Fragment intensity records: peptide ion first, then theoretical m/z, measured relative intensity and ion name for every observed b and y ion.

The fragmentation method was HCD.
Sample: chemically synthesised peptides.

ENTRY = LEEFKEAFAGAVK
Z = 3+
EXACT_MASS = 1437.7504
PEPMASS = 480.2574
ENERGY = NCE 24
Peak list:
  147.113,1094 (y1+)
  223.142,285 (y5++)
  243.134,4905 (b2+)
  246.181,508 (y2+)
  296.676,388 (y6++)
  317.218,150 (y3+)
  372.177,536 (b3+)
  374.240,1821 (y4+)
  388.695,152 (b6++)
  424.213,402 (b7++)
  445.277,2369 (y5+)
  460.764,1109 (y9++)
  497.748,128 (b8++)
  519.245,174 (b4+)
  533.266,196 (b9++)
  534.298,2734 (y10++)
  561.777,215 (b10++)
  592.345,1571 (y6+)
  598.819,8984 (y11++)
  647.340,255 (b5+)
  663.340,10000 (y12++)
  776.383,214 (b6+)
  792.425,1252 (y8+)
  847.420,685 (b7+)
  920.520,258 (y9+)
  994.488,182 (b8+)

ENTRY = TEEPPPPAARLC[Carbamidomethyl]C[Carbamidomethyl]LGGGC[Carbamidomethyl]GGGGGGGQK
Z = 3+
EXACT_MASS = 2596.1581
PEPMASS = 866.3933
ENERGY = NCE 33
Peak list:
  147.113,1736 (y1+)
  195.111,1949 (y4++)
  231.098,5049 (b2+)
  332.193,875 (y3+)
  360.140,740 (b3+)
  389.214,928 (y4+)
  446.236,665 (y5+)
  503.257,878 (y6+)
  554.246,777 (b5+)
  560.279,1185 (y7+)
  617.300,898 (y8+)
  674.322,1578 (y9+)
  854.377,657 (y18++)
  889.896,744 (y19++)
  891.374,774 (y11+)
  925.414,1032 (y20++)
  973.941,6885 (y21++)
  1005.417,1859 (y13+)
  1022.467,10000 (y22++)
  1070.994,5449 (y23++)
  1119.520,2178 (y24++)

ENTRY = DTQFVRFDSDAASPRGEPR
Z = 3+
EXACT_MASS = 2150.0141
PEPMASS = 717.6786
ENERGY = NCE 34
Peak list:
  175.119,3472 (y1+)
  217.082,486 (b2+)
  272.172,10000 (y2+)
  345.140,784 (b3+)
  356.198,403 (y6++)
  458.236,256 (y4+)
  470.752,3162 (y9++)
  492.209,2397 (b4+)
  571.781,1083 (y11++)
  629.295,371 (y12++)
  702.829,449 (y13++)
  711.390,438 (y6+)
  894.447,355 (b7+)
  940.432,3630 (b17++)
  1009.474,744 (b8+)
  1096.506,435 (b9+)
  1211.533,1617 (b10+)